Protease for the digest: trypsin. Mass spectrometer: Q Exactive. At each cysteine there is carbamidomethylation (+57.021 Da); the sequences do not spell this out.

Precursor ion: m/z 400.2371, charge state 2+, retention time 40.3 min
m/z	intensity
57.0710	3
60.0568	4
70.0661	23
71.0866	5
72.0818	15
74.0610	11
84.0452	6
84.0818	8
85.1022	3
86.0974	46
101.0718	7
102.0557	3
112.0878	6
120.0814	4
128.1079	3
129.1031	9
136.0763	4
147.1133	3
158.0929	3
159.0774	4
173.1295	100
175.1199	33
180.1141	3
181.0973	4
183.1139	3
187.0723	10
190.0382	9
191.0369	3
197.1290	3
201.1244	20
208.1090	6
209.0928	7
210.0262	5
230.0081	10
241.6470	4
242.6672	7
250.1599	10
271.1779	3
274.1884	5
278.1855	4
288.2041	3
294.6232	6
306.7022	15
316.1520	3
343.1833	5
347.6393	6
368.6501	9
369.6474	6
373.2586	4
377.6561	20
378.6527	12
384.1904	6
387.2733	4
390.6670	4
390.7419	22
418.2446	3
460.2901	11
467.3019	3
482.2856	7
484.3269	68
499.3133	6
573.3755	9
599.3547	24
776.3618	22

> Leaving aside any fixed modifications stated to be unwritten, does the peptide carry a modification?
None.

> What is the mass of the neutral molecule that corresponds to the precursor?
Take the m/z, subtract 1.00728, multiply what remains by 2, and you get 798.460 Da.

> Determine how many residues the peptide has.
Residues: 7.

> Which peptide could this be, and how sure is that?
  TVDPVIR 0.99

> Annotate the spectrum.
y1 +R	175.1199
y2 +I	288.2041
y3 +V	387.2733
y4 +P	484.3269
y4++	242.6672
y5 +D	599.3547
b2 +TV	201.1244
b3 +D	316.1520
y1-NH3	158.0929
y2-NH3	271.1779
y4-NH3	467.3019
b2-H2O	183.1139
a1	74.0610
a2	173.1295
internal PV	197.1290
imm(P)	70.0661
imm(V)	72.0818
imm(L/I)	86.0974
imm(R-NH3)	112.0878

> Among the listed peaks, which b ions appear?
b2 and b3.

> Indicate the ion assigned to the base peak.
The m/z 173.1295 peak is a2, meaning the first 2 residues (TV), charge 1+, minus CO.

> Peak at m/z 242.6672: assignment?
The ion at m/z 242.6672 is y4++, corresponding to the last 4 residues (PVIR), charge 2+.

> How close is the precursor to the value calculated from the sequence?
From the calculated m/z, 400.2373, an error of -0.4 ppm follows.